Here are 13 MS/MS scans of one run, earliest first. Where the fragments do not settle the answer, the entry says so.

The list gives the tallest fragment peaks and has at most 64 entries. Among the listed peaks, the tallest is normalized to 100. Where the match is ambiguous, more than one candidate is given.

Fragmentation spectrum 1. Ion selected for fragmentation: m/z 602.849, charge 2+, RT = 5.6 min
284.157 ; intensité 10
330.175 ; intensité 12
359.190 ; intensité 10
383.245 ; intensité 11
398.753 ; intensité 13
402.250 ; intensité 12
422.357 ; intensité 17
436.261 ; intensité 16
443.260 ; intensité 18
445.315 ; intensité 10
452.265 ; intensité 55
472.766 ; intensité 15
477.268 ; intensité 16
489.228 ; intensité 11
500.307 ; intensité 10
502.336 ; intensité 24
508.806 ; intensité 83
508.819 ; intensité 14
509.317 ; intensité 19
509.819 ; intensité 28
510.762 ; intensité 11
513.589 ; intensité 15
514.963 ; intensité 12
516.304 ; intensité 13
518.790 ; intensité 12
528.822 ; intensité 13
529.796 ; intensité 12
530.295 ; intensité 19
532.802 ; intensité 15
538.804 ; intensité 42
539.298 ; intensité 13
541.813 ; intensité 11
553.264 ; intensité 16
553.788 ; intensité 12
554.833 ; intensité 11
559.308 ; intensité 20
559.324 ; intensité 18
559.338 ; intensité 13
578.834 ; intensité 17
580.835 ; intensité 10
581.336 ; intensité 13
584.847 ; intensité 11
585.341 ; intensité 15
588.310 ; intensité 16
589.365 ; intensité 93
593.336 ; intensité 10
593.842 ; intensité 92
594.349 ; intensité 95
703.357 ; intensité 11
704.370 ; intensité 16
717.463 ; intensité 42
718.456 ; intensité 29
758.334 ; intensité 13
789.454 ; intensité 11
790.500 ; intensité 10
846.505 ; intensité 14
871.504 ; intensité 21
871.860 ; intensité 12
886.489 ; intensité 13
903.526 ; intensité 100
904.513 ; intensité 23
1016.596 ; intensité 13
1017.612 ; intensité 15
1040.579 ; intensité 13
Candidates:
- STLGEKSGKGLK, probability 99%
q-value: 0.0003
Protein's organism: Mus musculus
Precursor neutral mass: 1203.683 Da
Residues whose order the peaks leave open: K9-L11
Peak annotations:
- 903.53: y9
- 594.35: p-H2O++ M+1
- 589.37: y6
- 593.84: p-H2O++
- 508.81: y10++
- 452.27: y9++
- 717.46: y7
- 502.34: y5
- 443.26: y9-H2O++
- 846.51: y8
- 559.34: y11++
- 1040.58: b11-H2O
- 886.49: y9-NH3
- 1016.60: y10
- 529.80: b11++
- 330.18: SGKG internal
- 703.36: b7
- 284.16: b3-H2O
- 445.32: y4
- 359.19: b4

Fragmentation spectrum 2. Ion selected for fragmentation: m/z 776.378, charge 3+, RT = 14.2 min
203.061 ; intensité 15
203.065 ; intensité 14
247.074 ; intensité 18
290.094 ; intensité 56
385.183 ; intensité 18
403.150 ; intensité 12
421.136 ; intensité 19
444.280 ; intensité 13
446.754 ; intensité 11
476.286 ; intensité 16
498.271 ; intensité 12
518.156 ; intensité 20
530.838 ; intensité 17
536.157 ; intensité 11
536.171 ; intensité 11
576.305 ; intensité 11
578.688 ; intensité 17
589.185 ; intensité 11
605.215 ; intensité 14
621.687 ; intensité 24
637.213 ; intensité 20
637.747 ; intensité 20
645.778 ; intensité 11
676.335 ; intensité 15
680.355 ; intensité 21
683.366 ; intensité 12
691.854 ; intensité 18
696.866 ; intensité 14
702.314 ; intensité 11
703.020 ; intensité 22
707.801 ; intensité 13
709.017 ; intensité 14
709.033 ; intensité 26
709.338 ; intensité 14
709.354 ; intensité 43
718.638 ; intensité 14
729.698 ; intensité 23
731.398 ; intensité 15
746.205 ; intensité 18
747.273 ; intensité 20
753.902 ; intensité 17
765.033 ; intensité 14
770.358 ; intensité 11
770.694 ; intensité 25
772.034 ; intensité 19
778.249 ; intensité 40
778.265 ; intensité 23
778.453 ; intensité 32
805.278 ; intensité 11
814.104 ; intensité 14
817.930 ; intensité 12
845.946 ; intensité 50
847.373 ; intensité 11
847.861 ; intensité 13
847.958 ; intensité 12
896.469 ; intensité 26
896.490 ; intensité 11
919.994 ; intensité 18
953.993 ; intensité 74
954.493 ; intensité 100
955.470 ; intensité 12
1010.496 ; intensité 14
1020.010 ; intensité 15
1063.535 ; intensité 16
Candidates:
- SDSMDTGAGSIREAGGAFGKREK, probability 90%
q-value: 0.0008
Protein's organism: Mus musculus
Precursor neutral mass: 2326.112 Da
Residues whose order the peaks leave open: S1-D2, G7-G15, G16-K23
Peak annotations:
- 954.49: y19++ M+1
- 953.99: y19++
- 290.09: b3
- 845.95: y17++
- 896.47: y18++
- 770.69: p-NH3+++
- 518.16: b5-H2O
- 747.27: b8-H2O
- 637.21: b6
- 421.14: b4
- 709.02: y21+++
- 1010.50: y20-H2O++
- 203.07: b2
- 446.75: y8++
- 847.37: b18-NH3++
- 536.17: b5
- 645.78: b13-NH3++
- 770.36: p-H2O+++

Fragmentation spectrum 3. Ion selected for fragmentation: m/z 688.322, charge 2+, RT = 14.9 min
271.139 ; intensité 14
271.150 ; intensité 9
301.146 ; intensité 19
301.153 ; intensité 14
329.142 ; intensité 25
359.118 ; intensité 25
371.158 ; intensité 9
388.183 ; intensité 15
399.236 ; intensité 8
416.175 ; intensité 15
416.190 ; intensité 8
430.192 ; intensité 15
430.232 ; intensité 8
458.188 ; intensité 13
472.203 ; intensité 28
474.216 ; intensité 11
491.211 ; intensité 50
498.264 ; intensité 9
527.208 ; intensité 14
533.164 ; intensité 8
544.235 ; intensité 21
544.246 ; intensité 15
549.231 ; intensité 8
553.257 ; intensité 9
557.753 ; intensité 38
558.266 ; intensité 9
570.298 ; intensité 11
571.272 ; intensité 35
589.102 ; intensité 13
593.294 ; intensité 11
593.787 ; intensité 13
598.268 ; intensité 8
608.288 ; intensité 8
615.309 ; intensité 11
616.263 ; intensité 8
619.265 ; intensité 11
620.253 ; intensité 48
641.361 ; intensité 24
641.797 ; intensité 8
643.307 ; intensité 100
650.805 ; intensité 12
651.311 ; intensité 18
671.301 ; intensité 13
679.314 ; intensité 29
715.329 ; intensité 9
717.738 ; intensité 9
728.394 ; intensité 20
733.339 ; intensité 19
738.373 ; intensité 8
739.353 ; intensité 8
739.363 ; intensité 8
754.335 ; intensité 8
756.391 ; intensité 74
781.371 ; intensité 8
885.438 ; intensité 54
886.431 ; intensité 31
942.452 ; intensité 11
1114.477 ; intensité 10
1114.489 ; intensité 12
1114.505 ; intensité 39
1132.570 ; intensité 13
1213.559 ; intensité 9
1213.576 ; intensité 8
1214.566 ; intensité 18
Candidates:
- DEKGNVLEGGDVSG, probability 99%
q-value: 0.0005
Protein's organism: Mus musculus
Precursor neutral mass: 1374.629 Da
Residues whose order the peaks leave open: D1-G4, G10-D11
Peak annotations:
- 643.31: b6
- 756.39: b7
- 885.44: b8
- 491.21: y6
- 620.25: y7
- 1114.51: b11
- 557.75: b11++
- 679.31: p-H2O++
- 359.12: EGGD internal
- 544.24: b5
- 728.39: a7
- 733.34: y8
- 651.31: b13++ M+1
- 416.18: y5-H2O
- 430.19: b4
- 527.21: b5-NH3
- 271.14: GNV internal
- 650.81: b13++
- 942.45: b9
- 615.31: a6
- 715.33: y8-H2O
- 1213.58: b12
- 399.24: KGNV internal
- 738.37: b7-H2O
- 641.80: b13-H2O++
- 739.36: b7-NH3

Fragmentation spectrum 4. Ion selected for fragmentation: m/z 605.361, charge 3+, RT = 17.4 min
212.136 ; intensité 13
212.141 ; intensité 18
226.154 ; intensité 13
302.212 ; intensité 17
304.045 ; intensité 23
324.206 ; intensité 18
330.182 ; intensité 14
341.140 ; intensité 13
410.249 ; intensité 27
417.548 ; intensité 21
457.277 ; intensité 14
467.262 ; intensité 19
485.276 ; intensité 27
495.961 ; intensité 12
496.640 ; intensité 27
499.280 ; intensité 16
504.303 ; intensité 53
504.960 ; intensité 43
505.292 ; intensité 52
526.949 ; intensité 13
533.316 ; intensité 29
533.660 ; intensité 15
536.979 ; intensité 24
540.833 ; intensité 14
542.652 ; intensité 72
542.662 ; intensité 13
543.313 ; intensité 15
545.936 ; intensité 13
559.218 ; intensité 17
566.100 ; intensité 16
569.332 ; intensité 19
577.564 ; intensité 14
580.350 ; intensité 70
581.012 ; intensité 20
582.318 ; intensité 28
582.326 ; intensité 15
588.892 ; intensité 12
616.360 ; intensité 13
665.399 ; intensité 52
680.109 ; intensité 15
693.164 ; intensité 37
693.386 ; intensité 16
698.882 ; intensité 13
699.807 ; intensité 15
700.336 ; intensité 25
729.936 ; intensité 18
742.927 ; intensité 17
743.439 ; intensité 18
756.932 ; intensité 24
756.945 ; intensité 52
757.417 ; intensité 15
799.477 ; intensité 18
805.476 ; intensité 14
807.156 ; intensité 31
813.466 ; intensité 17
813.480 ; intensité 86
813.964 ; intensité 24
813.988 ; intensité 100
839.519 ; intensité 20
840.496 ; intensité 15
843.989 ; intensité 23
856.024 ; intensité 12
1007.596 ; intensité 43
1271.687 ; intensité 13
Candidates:
- KINEPPKPAPRQGVLLG, probability 90%
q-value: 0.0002
Protein's organism: Mus musculus
Precursor neutral mass: 1813.061 Da
Residues whose order the peaks leave open: K1-N3, P6-K7, P8-A9, P10-V14, L16-G17
Peak annotations:
- 813.99: b15++ M+1
- 813.48: b15++
- 504.30: y10++
- 665.40: y13++
- 1007.60: y10
- 485.28: b4
- 756.93: b14++
- 839.52: y8
- 569.33: y6-NH3
- 467.26: b4-H2O
- 729.94: y14++
- 302.21: y3
- 582.33: b5
- 457.28: a4
- 698.88: b13-NH3++

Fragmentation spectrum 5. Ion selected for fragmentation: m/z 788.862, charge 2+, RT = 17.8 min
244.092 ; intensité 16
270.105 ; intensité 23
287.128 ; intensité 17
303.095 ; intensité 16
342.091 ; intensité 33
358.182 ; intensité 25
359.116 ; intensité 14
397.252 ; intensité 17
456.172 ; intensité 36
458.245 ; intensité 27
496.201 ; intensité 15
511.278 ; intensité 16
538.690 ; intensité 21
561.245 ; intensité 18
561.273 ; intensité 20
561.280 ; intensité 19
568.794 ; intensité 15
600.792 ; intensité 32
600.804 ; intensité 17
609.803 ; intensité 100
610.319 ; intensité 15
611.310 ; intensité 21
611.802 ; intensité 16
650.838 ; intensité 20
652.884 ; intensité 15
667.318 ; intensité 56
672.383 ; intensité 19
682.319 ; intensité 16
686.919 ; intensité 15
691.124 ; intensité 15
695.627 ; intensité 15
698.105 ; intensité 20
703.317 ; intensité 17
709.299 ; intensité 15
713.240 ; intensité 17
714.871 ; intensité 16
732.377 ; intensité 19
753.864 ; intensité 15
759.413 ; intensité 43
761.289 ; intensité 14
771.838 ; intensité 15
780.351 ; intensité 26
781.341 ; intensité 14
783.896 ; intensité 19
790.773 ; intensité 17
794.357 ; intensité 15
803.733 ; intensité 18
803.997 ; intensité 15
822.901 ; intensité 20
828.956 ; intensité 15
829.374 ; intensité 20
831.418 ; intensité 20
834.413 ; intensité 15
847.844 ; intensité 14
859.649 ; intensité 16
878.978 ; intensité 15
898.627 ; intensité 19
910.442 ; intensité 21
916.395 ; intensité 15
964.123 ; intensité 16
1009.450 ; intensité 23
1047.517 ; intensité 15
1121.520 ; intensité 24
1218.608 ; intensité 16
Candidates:
- DQDPMGSSSFQHLK, probability 90%
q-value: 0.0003
Protein's organism: Mus musculus
Precursor neutral mass: 1575.709 Da
Residues whose order the peaks leave open: D1-Q2, M5-S8, F10-Q11, H12-K14
Peak annotations:
- 609.80: y11++
- 667.32: y12++
- 759.41: y6
- 456.17: b4
- 342.09: b3-NH3
- 600.79: y11-H2O++
- 458.25: y8-H2O++
- 780.35: p-NH3++
- 1121.52: y10
- 561.27: y10++
- 672.38: y5
- 397.25: y3
- 244.09: b2
- 1218.61: y11
- 359.12: b3

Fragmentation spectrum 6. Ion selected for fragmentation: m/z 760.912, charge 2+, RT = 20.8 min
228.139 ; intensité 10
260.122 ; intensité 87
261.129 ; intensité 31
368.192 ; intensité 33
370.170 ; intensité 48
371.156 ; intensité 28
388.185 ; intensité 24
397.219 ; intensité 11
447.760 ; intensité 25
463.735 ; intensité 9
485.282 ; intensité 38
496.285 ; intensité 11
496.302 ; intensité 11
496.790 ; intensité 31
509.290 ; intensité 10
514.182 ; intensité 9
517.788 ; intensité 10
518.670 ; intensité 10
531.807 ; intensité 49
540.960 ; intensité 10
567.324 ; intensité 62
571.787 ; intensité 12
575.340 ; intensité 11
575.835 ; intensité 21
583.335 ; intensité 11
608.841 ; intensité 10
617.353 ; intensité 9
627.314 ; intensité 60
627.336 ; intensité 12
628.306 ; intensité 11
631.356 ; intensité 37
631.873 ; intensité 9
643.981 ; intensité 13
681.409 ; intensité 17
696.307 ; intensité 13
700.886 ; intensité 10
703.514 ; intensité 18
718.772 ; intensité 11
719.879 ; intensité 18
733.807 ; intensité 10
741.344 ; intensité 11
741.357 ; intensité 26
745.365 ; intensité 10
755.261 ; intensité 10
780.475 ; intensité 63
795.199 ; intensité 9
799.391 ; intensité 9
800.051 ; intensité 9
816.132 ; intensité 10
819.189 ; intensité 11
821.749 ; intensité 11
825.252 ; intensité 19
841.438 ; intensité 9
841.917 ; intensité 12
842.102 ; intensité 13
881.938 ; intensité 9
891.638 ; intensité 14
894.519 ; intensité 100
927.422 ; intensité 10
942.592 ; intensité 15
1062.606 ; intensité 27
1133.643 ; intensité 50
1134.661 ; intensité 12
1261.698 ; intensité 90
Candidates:
- SQRLPVVNPAAQPSG, probability 99%
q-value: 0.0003
Protein's organism: Mus musculus
Precursor neutral mass: 1519.809 Da
Residues whose order the peaks leave open: S1-L4, P5-V6, P13-G15
Peak annotations:
- 894.52: b8
- 1261.70: b12
- 260.12: y3
- 780.48: b7
- 567.32: b11++
- 627.31: y7
- 1133.64: b11
- 531.81: b10++
- 370.17: y4-H2O
- 485.28: b4
- 631.36: b12++
- 368.19: PAAQ internal
- 371.16: y4-NH3
- 1062.61: b10
- 741.36: y8
- 447.76: b8++
- 388.19: y4
- 681.41: b6
- 496.29: b9++

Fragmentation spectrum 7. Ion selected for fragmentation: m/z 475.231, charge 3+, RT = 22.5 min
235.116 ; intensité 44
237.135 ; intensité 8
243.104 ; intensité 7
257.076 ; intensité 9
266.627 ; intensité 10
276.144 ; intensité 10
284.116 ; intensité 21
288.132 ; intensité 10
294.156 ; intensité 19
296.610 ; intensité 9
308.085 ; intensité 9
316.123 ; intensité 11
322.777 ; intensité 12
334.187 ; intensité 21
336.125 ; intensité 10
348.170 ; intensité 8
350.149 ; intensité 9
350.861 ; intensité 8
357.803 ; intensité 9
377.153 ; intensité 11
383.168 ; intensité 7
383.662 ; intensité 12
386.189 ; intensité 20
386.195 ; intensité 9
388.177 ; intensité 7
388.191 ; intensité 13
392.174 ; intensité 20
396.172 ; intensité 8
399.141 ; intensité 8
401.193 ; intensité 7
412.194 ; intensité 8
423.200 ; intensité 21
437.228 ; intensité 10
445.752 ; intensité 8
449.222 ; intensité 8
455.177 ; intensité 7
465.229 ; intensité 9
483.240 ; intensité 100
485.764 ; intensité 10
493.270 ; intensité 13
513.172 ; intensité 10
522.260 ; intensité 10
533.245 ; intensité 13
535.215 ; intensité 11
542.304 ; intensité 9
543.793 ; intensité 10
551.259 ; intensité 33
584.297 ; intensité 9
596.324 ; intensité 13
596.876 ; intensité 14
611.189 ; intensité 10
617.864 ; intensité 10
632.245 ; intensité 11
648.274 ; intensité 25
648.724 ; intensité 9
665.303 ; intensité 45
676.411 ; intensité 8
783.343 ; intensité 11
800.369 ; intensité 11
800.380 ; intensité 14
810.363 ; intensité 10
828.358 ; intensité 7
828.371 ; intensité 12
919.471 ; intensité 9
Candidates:
- GVHEQNYIPHVM, probability 99%
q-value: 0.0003
Precursor neutral mass: 1422.671 Da
Residues whose order the peaks leave open: G1-H3, H10-M12
Peak annotations:
- 483.24: y4
- 665.30: b6
- 551.26: b5
- 648.27: b6-NH3
- 423.20: b4
- 334.19: PHV internal
- 386.19: y3
- 294.16: b3
- 596.32: y5
- 533.25: b5-H2O
- 535.22: EQNY internal
- 810.36: b7-H2O
- 276.14: b3-H2O
- 465.23: y4-H2O

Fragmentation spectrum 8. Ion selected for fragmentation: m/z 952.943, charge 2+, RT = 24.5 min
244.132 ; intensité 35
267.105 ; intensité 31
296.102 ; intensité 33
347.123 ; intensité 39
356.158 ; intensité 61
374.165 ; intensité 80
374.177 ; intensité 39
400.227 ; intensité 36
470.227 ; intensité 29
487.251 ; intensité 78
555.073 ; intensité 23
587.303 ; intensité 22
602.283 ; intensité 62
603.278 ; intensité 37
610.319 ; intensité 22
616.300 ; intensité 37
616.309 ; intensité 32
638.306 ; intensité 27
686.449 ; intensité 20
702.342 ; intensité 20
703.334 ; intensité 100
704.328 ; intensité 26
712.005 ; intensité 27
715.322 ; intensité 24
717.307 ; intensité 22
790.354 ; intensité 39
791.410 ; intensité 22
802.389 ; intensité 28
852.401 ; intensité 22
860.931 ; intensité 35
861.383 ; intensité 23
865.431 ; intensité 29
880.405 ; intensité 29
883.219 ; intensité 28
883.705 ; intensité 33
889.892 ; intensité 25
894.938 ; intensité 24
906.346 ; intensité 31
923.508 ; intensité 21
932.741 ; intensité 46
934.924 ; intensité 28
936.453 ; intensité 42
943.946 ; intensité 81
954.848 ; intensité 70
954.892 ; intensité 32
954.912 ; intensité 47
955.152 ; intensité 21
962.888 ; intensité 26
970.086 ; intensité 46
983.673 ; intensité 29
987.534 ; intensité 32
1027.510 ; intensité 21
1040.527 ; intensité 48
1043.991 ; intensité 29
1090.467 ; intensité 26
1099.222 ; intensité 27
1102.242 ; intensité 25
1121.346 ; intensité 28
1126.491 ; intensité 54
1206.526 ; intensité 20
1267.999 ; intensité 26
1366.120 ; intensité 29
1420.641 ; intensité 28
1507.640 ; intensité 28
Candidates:
- NTSALDVDDIASSTDRPQ, probability 90%
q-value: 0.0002
Protein's organism: Mus musculus
Precursor neutral mass: 1903.871 Da
Residues whose order the peaks leave open: N1-A4, V7-A11, T14-D15, P17-Q18
Peak annotations:
- 703.33: y6
- 943.95: p-H2O++
- 374.17: b4
- 487.25: b5
- 602.28: b6
- 356.16: b4-H2O
- 790.35: y7
- 400.23: y3
- 244.13: y2
- 616.31: y5
- 470.23: b5-NH3

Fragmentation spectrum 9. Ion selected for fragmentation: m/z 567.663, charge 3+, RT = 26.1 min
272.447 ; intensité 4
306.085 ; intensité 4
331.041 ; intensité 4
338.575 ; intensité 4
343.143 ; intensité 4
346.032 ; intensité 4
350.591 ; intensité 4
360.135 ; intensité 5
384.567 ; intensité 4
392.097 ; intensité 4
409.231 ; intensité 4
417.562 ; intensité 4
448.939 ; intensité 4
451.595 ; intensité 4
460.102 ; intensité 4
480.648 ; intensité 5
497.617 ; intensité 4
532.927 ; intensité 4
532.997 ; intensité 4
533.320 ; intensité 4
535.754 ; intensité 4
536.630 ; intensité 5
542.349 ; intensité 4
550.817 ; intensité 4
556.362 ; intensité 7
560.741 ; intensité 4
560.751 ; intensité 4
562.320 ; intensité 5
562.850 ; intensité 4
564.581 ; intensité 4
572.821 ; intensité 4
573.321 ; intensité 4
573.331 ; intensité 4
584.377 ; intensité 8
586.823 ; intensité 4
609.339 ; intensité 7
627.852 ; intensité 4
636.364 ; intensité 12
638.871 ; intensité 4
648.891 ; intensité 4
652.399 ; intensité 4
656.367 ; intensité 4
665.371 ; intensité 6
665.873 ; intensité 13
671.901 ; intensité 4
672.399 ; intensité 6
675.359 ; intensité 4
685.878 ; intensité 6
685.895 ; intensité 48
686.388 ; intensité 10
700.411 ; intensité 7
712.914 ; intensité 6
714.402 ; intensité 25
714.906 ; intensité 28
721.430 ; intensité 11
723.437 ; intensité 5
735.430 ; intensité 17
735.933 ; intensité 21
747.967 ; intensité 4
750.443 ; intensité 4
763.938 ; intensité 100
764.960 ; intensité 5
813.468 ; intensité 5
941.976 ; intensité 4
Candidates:
- [Acetyl]-STEPKRKFGVVVVGVG, probability 99%
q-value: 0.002
Protein's organism: Mus musculus
Precursor neutral mass: 1699.967 Da
Residues whose order the peaks leave open: S1-T2, P4-V10
Peak annotations:
- 763.94: b14++
- 685.90: b12++
- 735.93: y14++
- 735.43: b13++
- 636.36: b11++
- 360.14: b3
- 813.47: b15++
- 627.85: b11-NH3++
- 586.82: b10++

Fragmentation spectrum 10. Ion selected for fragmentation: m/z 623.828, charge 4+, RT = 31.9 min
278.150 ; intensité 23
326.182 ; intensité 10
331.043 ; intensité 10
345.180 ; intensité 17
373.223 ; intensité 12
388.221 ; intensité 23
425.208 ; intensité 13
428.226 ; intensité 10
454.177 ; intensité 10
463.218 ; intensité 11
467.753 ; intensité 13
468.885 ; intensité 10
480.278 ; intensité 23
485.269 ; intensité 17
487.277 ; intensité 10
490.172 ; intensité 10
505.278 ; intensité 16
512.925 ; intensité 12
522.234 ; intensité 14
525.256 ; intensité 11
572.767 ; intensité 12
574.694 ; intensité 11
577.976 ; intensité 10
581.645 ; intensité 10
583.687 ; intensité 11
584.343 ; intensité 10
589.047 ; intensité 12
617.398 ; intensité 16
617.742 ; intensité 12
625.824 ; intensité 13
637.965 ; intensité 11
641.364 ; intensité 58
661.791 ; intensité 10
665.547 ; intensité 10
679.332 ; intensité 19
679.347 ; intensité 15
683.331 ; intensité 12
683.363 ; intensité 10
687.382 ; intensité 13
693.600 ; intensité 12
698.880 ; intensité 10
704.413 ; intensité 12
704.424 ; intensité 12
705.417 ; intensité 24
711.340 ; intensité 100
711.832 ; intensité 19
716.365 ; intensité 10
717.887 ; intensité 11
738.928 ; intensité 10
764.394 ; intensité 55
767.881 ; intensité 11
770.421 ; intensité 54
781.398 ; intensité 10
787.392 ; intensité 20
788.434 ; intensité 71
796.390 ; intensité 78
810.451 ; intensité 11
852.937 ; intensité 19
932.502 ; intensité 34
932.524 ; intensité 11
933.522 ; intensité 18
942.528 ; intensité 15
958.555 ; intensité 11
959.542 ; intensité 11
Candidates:
- ASKTPVGFIGLGNM[Oxidation]GNPMAKNLMK, probability 95%
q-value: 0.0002
Protein's organism: Mus musculus
Precursor neutral mass: 2491.283 Da
Residues whose order the peaks leave open: A1-T4, G12-N16, P17-M18, A19-K20, N21-L22, M23-K24
Peak annotations:
- 711.34: y13++
- 796.39: y15++
- 788.43: b8
- 641.36: b7
- 764.39: y15-CH4SO++
- 770.42: b8-H2O
- 932.50: y8
- 278.15: y2
- 388.22: b4
- 852.94: y16++
- 485.27: b5
- 505.28: y4
- 687.38: y6-NH3
- 704.41: y6
- 767.88: y14++
- 584.34: b6

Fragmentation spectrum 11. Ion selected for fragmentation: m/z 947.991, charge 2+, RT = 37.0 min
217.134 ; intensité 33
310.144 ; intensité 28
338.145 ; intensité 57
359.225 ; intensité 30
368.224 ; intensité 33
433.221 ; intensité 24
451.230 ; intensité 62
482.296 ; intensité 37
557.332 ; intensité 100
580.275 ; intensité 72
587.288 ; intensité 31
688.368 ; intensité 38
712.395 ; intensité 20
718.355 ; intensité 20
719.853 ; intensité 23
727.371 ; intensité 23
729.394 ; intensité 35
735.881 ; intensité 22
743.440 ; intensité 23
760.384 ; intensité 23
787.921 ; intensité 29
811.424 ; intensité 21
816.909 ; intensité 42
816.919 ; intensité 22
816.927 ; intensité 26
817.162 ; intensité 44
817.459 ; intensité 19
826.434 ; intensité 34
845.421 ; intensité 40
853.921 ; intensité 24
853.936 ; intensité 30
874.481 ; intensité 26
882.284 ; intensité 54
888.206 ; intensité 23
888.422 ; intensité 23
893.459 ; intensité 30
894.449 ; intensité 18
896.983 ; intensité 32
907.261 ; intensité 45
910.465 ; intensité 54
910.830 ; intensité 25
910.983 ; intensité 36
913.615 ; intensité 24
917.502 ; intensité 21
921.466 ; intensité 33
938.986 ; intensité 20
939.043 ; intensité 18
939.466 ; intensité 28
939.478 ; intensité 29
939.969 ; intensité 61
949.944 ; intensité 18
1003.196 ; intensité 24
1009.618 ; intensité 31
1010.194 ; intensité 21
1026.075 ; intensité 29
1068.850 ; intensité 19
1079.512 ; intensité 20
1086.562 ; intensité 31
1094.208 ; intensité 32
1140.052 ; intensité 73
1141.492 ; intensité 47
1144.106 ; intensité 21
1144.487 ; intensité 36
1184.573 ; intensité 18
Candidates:
- [Acetyl]-ASHLELNNGTKMPTLGLG, probability 99%
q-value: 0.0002
Protein's organism: Mus musculus
Precursor neutral mass: 1893.967 Da
Residues whose order the peaks leave open: A1-H3, L6-G9, L15-G16
Peak annotations:
- 557.33: y6
- 580.28: b5
- 451.23: b4
- 338.15: b3
- 910.47: b17++
- 816.91: b15-NH3++
- 845.42: b16-NH3++
- 688.37: y7
- 482.30: PTLGL internal
- 359.23: y4
- 853.94: b16++
- 939.48: p-NH3++
- 433.22: b4-H2O
- 917.50: y9
- 718.36: b13++
- 938.99: p-H2O++
- 1079.51: b10

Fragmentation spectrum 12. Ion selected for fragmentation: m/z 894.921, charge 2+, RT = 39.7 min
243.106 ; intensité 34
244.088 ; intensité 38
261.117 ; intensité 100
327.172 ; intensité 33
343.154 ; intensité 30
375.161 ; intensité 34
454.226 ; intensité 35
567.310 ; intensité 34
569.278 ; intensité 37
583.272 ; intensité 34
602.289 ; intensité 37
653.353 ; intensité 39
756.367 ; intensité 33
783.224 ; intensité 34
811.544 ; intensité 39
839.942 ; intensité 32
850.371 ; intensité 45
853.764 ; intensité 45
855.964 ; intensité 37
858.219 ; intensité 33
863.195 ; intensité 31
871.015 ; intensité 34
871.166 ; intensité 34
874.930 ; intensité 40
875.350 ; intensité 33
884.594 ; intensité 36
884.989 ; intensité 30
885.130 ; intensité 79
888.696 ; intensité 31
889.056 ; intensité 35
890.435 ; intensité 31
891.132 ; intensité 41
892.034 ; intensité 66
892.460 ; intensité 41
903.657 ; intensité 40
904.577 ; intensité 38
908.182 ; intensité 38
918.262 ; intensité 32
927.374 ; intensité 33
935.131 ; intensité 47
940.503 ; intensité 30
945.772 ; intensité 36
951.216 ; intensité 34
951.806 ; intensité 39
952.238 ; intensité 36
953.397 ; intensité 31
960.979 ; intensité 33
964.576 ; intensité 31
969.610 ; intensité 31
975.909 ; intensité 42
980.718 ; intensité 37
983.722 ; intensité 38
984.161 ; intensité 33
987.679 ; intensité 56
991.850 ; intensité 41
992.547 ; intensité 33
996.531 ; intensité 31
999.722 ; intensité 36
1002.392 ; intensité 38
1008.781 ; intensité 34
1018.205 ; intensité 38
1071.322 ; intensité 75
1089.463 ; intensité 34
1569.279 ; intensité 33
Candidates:
- DVLPDLQEENFDINQ, probability 60%
- other, probability 40%
Precursor neutral mass: 1787.827 Da
Peak annotations:
- 261.12: y2
- 653.35: b6

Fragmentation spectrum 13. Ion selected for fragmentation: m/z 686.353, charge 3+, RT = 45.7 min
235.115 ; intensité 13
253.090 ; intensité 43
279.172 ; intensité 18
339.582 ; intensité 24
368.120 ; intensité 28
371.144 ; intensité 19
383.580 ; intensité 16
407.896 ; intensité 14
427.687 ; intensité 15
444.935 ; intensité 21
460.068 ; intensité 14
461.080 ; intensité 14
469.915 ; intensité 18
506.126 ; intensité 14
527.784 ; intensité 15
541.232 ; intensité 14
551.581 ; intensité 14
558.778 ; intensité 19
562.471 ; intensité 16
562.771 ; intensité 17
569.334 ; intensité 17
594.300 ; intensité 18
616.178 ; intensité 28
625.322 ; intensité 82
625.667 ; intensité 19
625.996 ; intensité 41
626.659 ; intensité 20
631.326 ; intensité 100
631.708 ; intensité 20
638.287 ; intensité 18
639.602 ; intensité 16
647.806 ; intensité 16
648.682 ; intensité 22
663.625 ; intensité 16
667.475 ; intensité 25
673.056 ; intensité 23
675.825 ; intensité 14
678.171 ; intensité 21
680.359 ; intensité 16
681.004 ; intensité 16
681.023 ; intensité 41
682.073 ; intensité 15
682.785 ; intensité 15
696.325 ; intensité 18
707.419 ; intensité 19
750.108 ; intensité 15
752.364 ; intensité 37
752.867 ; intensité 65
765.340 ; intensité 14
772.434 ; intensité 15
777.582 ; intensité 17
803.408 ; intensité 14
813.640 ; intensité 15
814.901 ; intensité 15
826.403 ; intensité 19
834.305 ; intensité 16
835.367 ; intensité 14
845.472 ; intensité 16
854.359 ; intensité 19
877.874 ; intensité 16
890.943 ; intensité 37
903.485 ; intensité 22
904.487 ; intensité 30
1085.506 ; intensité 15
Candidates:
- DHDFEPLRPGEPIFKLF, probability 90%
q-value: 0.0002
Protein's organism: Mus musculus
Precursor neutral mass: 2056.037 Da
Residues whose order the peaks leave open: D1-H2, F4-E5, R8-I13, F14-K15, L16-F17
Peak annotations:
- 752.87: b13++ M+1
- 253.09: b2
- 752.36: b13++
- 368.12: b3
- 707.42: y12++
- 371.14: b6++
- 854.36: b7
- 279.17: y2
- 638.29: b11-H2O++
- 845.47: y14++
- 427.69: b7++

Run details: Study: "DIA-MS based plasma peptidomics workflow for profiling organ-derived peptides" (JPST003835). Source organism: Mus musculus. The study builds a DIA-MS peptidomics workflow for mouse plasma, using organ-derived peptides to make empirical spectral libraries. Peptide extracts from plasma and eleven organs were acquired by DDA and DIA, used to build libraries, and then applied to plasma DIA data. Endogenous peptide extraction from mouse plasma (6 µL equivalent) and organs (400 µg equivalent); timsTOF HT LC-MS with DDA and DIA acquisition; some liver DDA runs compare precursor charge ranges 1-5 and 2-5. The analysis was done without digesting the sample with a protease. The instrument in this experiment was timsTOF HT.